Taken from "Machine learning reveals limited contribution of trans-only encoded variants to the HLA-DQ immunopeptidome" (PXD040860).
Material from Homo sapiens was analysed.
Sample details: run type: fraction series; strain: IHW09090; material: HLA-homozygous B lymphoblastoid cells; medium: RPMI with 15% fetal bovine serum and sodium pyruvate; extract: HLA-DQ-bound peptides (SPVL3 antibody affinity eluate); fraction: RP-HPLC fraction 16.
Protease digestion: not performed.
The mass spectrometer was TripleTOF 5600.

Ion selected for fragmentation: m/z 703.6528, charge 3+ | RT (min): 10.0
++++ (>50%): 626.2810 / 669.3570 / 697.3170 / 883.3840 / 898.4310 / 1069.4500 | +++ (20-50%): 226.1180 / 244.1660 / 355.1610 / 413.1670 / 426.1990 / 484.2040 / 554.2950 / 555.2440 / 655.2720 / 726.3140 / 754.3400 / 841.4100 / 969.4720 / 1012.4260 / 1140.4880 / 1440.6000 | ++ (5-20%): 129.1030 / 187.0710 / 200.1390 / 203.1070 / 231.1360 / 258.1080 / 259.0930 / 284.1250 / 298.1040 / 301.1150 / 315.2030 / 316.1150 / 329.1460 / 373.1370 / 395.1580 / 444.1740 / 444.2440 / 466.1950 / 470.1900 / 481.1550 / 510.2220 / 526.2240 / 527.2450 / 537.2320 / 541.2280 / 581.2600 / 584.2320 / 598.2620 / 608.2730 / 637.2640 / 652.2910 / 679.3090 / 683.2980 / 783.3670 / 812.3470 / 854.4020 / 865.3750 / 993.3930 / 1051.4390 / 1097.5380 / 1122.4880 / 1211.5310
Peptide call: APGEEAAAGEEGAAGGDPQEAKP - 75% / PAGEEAAAGEEGAAGGDPQEAKP - 20%
These differ by one swap of neighbours.
Identified fragments for the first candidate:
244.1660  y2
315.2030  y3
444.2440  y4
669.3570  y6
841.4100  y8
898.4310  y9
969.4720  y10
1097.5380  y12
226.1180  b3
355.1610  b4
484.2040  b5
555.2440  b6
626.2810  b7
697.3170  b8
754.3400  b9
883.3840  b10
1012.4260  b11
1069.4500  b12
1140.4880  b13
1211.5310  b14
1440.6000  b17
554.2950  y5-H2O
466.1950  b5-H2O
537.2320  b6-H2O
608.2730  b7-H2O
679.3090  b8-H2O
865.3750  b10-H2O
1051.4390  b12-H2O
1122.4880  b13-H2O
527.2450  a6
187.0710  internal-GE
200.1390  internal-AK
258.1080  internal-QE
259.0930  internal-EE
284.1250  internal-PGE
298.1040  internal-GEE-H2O
301.1150  internal-AGGD
316.1150  internal-GEE
329.1460  internal-QEA
373.1370  internal-GEEG
413.1670  internal-PGEE
426.1990  internal-PQEA
470.1900  internal-DPQE